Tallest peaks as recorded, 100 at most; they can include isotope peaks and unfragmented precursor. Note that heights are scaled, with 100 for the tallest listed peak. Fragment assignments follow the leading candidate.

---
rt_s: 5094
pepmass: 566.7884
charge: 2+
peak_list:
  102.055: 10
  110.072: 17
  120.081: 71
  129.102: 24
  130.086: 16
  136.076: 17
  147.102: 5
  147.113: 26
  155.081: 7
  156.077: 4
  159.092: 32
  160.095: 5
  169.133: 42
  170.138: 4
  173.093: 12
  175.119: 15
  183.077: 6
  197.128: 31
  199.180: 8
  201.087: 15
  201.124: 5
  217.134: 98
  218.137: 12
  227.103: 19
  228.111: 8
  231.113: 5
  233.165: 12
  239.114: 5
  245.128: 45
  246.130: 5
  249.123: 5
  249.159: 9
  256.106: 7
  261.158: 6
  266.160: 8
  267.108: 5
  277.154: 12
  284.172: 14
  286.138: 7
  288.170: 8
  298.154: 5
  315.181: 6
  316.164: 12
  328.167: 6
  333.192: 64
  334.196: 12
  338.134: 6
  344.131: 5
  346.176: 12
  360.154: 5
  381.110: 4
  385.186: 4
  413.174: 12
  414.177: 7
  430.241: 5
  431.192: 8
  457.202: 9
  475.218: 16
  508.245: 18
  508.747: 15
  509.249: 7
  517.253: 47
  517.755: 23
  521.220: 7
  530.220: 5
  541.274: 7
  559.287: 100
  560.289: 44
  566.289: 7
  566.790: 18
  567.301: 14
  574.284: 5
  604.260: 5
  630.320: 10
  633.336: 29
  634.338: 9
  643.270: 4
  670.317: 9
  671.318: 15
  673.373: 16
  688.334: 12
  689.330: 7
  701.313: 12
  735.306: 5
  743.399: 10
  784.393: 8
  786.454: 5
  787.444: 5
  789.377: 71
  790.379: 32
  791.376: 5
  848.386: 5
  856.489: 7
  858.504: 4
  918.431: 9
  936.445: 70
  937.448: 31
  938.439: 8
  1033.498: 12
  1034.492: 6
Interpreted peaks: 102.055 (immonium E), 120.081 (immonium F), 129.102 (y1-H2O), 130.086 (y1-NH3), 147.113 (y1), 159.092 (immonium W), 160.095 (immonium W isotope), 169.133 (a2), 170.138 (a2 isotope), 197.128 (b2), 217.134 (internal PF-CO), 218.137 (internal PF-CO isotope), 227.103 (internal EP), 231.113 (internal FT-H2O), 245.128 (internal PF), 246.130 (internal PF isotope), 249.123 (internal FT), 315.181 (y2-H2O), 316.164 (y2-NH3), 328.167 (internal PFT-H2O), 333.192 (y2), 334.196 (y2 isotope), 346.176 (internal PFT), 475.218 (internal PFTE), 508.245 (y8-H2O^2), 508.747 (y8-H2O^2 isotope), 509.249 (y8-H2O^2 2nd isotope), 517.253 (y8^2), 517.755 (y8^2 isotope), 541.274 (y4-H2O), 559.287 (y4), 560.289 (y4 isotope), 566.790 (precursor^2), 574.284 (b5), 670.317 (y5-H2O), 688.334 (y5), 701.313 (internal PFTEPE), 789.377 (y6), 790.379 (y6 isotope), 791.376 (y6 2nd isotope), 918.431 (y7-H2O), 936.445 (y7), 937.448 (y7 isotope), 1033.498 (y8)
Possible peptides:
  VPFTEPEWK 99%
Elemental formula: C55H77N11O15
Calculated mass: 1131.5601 Da
Error: +1.9 ppm
Intensity explained: 70%
Cleavages seen: 7 of 8
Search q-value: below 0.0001
Protein's organism: Chlamydomonas reinhardtii

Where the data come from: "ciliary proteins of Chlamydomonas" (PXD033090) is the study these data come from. The sample was obtained from Chlamydomonas reinhardtii. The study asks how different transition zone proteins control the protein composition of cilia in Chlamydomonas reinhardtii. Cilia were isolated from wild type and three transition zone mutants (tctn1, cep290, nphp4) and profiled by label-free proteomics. The sample: strain: 21gr (CC-1690, mt+); genotype: wild type; material: cilia. Enzyme: trypsin. Fragmentation: HCD; instrument: Q Exactive HF.